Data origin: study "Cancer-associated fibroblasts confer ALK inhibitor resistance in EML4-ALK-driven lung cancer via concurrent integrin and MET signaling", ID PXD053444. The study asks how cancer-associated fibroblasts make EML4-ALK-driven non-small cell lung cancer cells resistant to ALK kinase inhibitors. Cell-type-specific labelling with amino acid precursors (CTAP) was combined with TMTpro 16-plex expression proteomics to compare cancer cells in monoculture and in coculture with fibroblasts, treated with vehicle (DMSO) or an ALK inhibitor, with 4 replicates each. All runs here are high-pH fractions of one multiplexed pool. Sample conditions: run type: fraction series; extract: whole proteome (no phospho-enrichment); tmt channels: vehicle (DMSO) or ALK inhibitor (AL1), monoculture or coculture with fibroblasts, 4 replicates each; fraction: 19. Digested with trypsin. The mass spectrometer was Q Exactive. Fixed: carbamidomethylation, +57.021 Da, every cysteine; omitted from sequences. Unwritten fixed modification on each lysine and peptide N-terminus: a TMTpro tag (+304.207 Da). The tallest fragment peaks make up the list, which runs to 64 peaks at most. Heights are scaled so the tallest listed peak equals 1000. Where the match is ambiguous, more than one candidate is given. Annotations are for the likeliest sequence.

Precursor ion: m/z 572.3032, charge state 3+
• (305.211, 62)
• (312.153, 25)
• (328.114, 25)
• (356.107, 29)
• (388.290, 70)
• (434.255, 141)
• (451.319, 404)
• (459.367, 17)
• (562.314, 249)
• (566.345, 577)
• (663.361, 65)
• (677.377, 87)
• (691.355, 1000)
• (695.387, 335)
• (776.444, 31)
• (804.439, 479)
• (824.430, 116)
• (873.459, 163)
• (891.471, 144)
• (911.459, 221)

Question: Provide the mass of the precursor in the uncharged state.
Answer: 1713.888 Da; that is (m/z − 1.00728) times 3.

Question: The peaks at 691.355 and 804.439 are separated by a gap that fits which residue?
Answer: For a gap of 113.084, the match is leucine or isoleucine (L/I), with residue mass 113.084.

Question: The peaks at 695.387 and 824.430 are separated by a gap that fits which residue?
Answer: The gap comes to 129.043. The residue that fits is glutamate (E), residue mass 129.043.

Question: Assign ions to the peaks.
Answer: y1 = 451.32 | y2 = 566.35 | y3 = 695.39 | y4 = 824.43 | y5 = 911.46 | b1 = 434.26 | b2 = 562.31 | b3 = 691.36 | b4 = 804.44 | b5 = 891.47 | y3-H2O = 677.38 | b5-H2O = 873.46 | a3 = 663.36 | a4 = 776.44 | cleaved tag = 305.21

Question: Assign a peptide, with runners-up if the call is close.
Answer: EQELSEEDK - 0.99

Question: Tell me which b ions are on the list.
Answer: b1, b2, b3, b4 and b5.